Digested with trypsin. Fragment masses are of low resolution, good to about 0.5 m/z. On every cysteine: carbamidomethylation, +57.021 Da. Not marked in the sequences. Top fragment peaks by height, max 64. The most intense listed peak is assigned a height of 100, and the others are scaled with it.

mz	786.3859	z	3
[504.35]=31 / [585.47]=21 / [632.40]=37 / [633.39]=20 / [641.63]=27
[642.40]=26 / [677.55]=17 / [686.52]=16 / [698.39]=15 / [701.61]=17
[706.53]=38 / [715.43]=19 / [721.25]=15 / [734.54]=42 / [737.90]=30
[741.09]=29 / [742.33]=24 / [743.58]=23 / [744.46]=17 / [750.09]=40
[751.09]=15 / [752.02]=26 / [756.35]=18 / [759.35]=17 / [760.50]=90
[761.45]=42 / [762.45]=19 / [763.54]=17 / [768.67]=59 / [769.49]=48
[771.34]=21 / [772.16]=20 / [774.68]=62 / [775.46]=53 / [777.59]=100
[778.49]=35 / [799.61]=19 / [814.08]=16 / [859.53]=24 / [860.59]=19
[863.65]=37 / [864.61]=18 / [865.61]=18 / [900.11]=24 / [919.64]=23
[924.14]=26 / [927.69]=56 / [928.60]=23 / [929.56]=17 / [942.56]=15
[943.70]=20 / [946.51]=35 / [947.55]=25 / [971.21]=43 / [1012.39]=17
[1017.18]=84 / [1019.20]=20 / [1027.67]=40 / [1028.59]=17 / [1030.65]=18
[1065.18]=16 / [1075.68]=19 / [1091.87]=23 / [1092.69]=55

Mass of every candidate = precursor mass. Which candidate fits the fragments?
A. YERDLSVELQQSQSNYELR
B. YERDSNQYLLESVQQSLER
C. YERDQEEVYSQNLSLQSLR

(B)

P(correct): 0.99
Fragment annotation: [(504.35, "y4"), (632.40, "y5"), (760.50, "y6"), (859.53, "y7"), (946.51, "y8"), (1075.68, "y9"), (585.47, "b9++"), (706.53, "b11++"), (750.09, "b12++"), (799.61, "b13++"), (863.65, "b14++"), (927.69, "b15++"), (971.21, "b16++"), (1027.67, "b17++"), (633.39, "y5 isotope"), (761.45, "y6 isotope"), (947.55, "y8 isotope")]